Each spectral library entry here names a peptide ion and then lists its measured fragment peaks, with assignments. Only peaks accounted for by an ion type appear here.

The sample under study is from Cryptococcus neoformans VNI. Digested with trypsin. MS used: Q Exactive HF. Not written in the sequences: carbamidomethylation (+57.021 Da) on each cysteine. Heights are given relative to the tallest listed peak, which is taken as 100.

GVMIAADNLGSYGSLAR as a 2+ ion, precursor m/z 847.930
- 72.081 / 21 Imm-V
- 86.097 / 31 Imm-L/I
- 104.053 / 44 Imm-M
- 129.102 / 12 a2
- 136.076 / 7 Imm-Y
- 157.097 / 8 b2
- 175.119 / 22 y1
- 185.128 / 9 internal IA
- 201.123 / 23 internal SL
- 217.137 / 14 internal MI-CO
- 228.133 / 5 internal NL
- 245.132 / 9 internal MI
- 246.156 / 16 y2
- 288.137 / 100 b3
- 316.168 / 7 internal MIA
- 359.239 / 7 y3
- 373.226 / 18 a4
- 401.221 / 31 b4
- 444.264 / 13 a5
- 446.271 / 6 y4
- 453.244 / 4 y9-H2O 2+
- 472.258 / 24 b5
- 503.292 / 27 y5
- 515.300 / 6 a6
- 543.296 / 13 b6
- 666.357 / 6 y6
- 753.392 / 8 y7
- 810.409 / 24 y8
- 868.430 / 4 b9-NH3
Estimated probability: 99%

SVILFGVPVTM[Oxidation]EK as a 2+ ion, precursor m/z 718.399
- 60.045 / 4 a1
- 70.066 / 20 Imm-P
- 72.081 / 34 Imm-V
- 74.061 / 7 Imm-T
- 84.081 / 6 Imm-K-NH3
- 86.097 / 100 Imm-L/I
- 102.055 / 8 Imm-E
- 120.081 / 19 Imm-F
- 129.102 / 19 y1-H2O
- 147.113 / 9 y1
- 157.097 / 6 internal GV
- 159.113 / 11 a2
- 173.128 / 4 internal VT-CO
- 187.108 / 37 b2
- 199.180 / 9 internal IL-CO
- 201.123 / 15 internal VT
- 213.160 / 4 internal VI
- 227.175 / 13 internal IL
- 258.145 / 6 y2-H2O
- 282.181 / 4 b3-H2O
- 300.191 / 64 b3
- 318.180 / 4 internal LFG
- 385.281 / 4 a4
- 395.265 / 8 b4-H2O
- 413.275 / 25 b4
- 417.250 / 5 internal LFGV
- 524.237 / 6 y4
- 542.335 / 4 b5-H2O
- 599.356 / 5 b6-H2O
- 656.359 / 5 y6-CH4SO
- 720.359 / 39 y6
- 876.447 / 10 y8
Estimated probability: 99%

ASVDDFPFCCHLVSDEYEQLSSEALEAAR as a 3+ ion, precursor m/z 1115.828
- 70.066 / 14 Imm-P
- 72.081 / 100 Imm-V
- 86.097 / 40 Imm-L/I
- 131.082 / 21 a2
- 136.076 / 18 Imm-Y
- 159.076 / 39 b2
- 175.118 / 40 y1
- 240.134 / 47 b3-H2O
- 246.156 / 48 y2
- 258.145 / 13 b3
- 317.192 / 78 y3
- 330.128 / 17 internal VDD
- 373.171 / 38 b4
- 417.160 / 15 internal SVDD
- 421.171 / 13 internal YEQ
- 446.234 / 72 y4
- 470.186 / 26 b5-H2O
- 488.198 / 49 b5
- 559.318 / 51 y5
- 617.256 / 31 b6-H2O
- 630.357 / 52 y6
- 635.267 / 24 b6
- 759.394 / 20 y7
- 846.431 / 23 y8
- 933.461 / 34 y9
Estimated probability: 99%

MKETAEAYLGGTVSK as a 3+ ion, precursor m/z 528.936
- 72.081 / 21 Imm-V
- 74.061 / 8 y1 2+
- 84.045 / 5 Imm-E-H2O
- 84.081 / 15 Imm-K-NH3
- 86.097 / 100 Imm-L/I
- 102.055 / 12 Imm-E
- 104.053 / 7 Imm-M
- 129.102 / 28 y1-H2O
- 130.086 / 3 y1-NH3
- 136.076 / 60 Imm-Y
- 147.113 / 13 y1
- 217.118 / 9 y2-NH3
- 234.144 / 11 y2
- 331.197 / 5 y7 2+
- 381.178 / 4 b7 2+
- 491.282 / 9 y5
- 510.242 / 3 b9-H2O 2+
- 548.303 / 65 y6
- 661.387 / 20 y7
- 690.311 / 4 b6
- 761.347 / 8 b7
Estimated probability: 99%